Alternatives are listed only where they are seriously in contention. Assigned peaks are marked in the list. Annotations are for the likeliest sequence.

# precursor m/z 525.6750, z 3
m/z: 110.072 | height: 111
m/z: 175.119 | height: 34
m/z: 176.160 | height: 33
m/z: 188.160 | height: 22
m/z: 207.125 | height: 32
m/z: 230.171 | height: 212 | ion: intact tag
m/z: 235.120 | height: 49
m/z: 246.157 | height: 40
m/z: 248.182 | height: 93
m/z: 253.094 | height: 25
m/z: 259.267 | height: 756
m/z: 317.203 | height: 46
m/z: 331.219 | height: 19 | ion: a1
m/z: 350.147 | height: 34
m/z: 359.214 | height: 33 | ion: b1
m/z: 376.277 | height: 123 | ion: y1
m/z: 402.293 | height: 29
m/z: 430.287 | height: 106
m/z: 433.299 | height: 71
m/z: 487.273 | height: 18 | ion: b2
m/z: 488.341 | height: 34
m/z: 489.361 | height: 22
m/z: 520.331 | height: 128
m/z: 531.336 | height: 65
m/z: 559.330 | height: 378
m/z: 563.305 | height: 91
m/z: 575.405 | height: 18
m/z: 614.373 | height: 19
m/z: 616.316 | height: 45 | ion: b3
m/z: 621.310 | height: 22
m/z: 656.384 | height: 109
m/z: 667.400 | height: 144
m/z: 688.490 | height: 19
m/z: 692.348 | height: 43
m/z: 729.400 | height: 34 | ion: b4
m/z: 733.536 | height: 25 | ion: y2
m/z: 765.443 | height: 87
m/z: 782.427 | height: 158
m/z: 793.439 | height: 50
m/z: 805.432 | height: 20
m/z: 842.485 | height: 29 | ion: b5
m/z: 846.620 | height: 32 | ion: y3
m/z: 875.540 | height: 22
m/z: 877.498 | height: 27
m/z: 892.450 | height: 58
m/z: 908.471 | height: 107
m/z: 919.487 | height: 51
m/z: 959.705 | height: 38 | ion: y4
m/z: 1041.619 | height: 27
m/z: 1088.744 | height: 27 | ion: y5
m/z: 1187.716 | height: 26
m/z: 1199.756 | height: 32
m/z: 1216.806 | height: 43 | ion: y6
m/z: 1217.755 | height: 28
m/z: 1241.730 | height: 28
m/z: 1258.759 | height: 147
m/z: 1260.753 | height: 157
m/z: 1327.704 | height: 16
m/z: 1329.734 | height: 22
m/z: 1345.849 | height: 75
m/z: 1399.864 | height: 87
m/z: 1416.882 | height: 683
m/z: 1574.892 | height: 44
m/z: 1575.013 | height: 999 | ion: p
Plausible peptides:
#1 [TMT6plex]-EQEILK[TMT6plex]K[TMT6plex] [0.90]
PTMs: a TMT 6/10/11-plex tag on the N-terminus, a TMT 6/10/11-plex tag on K6 and a TMT 6/10/11-plex tag on K7; Chemical formula: C63[13C]12H130N13[15N]3O19; Calculated mass: 1574.0012 Da; Error: +1.3 ppm; Share of listed intensity explained: 27%; Bonds covered: 6 of 6; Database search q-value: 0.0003; Protein: Uncharacterized protein YwqB (ywqB, P96714); Species: Bacillus subtilis; Neutral mass: 1574.003 Da

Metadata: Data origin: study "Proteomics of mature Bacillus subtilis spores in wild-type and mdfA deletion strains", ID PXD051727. Sample from Bacillus subtilis PY79. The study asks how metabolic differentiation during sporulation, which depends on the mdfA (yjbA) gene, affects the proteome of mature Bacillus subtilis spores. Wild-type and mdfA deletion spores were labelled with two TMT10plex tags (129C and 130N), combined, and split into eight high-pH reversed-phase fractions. Experimental condition: strain: PY79; material: mature spores; extract: high pH reversed-phase peptide fraction; fraction: 4. Enzyme used for proteolysis: trypsin. Run on Orbitrap Fusion.